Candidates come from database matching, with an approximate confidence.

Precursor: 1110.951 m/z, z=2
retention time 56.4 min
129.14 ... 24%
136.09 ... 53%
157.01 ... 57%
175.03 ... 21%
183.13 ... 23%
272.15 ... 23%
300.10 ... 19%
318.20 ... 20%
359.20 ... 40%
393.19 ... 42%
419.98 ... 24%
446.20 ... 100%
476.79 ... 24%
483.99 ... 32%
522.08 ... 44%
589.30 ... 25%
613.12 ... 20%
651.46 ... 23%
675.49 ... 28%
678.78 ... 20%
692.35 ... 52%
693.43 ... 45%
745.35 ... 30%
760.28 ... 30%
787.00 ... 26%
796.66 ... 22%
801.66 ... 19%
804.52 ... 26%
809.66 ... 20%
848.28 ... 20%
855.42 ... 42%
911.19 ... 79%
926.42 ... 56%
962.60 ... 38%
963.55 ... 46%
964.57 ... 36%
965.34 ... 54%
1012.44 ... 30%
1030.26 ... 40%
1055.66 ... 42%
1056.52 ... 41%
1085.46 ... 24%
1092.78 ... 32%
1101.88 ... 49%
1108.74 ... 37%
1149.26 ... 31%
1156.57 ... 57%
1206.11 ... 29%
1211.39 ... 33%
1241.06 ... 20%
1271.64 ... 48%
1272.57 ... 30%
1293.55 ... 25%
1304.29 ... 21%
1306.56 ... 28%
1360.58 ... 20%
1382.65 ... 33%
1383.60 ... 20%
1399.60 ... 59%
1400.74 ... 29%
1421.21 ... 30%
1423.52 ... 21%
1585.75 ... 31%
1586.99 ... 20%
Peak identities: 446.20 = y4; 1399.60 = y12; 1156.57 = y10; 926.42 = y8; 692.35 = y6; 1101.88 = parent-H2O++; 1271.64 = y11; 522.08 = b4; 855.42 = y7; 393.19 = b3; 1055.66 = y9; 359.20 = y3; 1585.75 = y14; 1272.57 = y11 iso1; 1400.74 = y12 iso1; 175.03 = y1
Leading candidate: YNDEGGGEQDTEAYDMSALR
P(correct): 99%
Modified residues: none | Chemical formula: C90H133N25O39S | Theoretical neutral mass: 2219.8913 Da | Bond coverage: 13 of 19 | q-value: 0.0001 | Precursor neutral mass: 2219.887 Da

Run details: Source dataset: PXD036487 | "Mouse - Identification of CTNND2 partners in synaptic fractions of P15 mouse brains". Species sampled: Mus musculus. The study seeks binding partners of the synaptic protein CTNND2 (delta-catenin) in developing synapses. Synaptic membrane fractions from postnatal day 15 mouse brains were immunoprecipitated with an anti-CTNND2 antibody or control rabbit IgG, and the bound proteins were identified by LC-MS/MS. Conditions of this sample: strain: Swiss; material: brain synaptic membrane fraction; time: postnatal day 15. The protease here was trypsin. For these measurements the instrument was Orbitrap Fusion and fragmentation was done by HCD. Fragment tolerance: 0.5 m/z.